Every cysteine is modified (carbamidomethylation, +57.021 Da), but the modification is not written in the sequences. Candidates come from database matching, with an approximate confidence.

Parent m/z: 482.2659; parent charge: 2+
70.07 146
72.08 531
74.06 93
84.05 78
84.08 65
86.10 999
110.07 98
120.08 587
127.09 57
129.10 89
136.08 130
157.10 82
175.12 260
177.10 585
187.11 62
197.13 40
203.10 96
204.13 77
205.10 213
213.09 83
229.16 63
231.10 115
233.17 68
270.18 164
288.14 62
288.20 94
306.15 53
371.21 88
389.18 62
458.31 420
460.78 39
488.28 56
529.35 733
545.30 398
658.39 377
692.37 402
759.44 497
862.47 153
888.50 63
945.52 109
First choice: GFTEAGILR
Certainty: secure, 99%
Alternative assignments: none
Modified residues: none
Formula: C43H70N12O13
Theoretical neutral mass: 962.5185 Da
Error: -1.3 ppm
Share of listed intensity explained: 66%
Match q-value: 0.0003
Measured neutral mass: 962.517 Da
Order not shown by the fragments: G1-F2, G6-I7
Peak labels: 86.10 = imm(L/I), 529.35 = y5, 120.08 = imm(F), 177.10 = a2, 759.44 = y7, 458.31 = y4, 658.39 = y6, 175.12 = y1, 205.10 = b2, 231.10 = internal TE, 203.10 = internal TE-CO, 288.20 = y2, 74.06 = imm(T), 371.21 = y7-H2O++, 213.09 = internal TE-H2O, 84.05 = imm(E-H2O), 888.50 = y8-H2O, 288.14 = b3-H2O, 306.15 = b3

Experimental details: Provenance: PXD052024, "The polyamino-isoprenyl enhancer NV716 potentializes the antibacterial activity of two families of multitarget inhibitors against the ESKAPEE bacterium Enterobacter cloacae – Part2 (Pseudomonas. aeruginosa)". The sample originates from Pseudomonas aeruginosa BWHPSA046. Sample conditions: strain: PAO1; material: total cell lysate; extract: streptavidin enrichment of desthiobiotin-clicked proteins. Digestion: trypsin. The measurements were made on Q Exactive Plus. Processing: isotope clusters collapsed and converted to charge 1; other peaks left as measured.